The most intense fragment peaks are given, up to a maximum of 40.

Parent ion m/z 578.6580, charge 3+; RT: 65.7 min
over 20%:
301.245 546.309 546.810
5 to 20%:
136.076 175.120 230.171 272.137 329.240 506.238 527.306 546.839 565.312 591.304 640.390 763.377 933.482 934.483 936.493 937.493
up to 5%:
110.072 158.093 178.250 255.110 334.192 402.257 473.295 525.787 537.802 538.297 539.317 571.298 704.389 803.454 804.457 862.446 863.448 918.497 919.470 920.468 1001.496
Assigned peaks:
- H immonium, 110.072
- y1-NH3, 158.093
- y1, 175.120
- intact tag, 230.171
- y2-H2O, 272.137
- b4 2+, 334.192
- b2, 402.257
- y9-NH3 2+, 525.787
- b3, 539.317
Possible sequences: {"[+229.1629]-TAHQALEHLTLDR": "40%"}

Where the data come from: The sample was obtained from Desulfitobacterium hafniense DCB-2. Recorded for this sample: strain: DCB-2; material: cells; extract: OFF-Gel peptide fraction; fraction: 07. The proteins underwent trypsin digestion. Mass spectrometer: Orbitrap Fusion Lumos. Fragmentation method: HCD.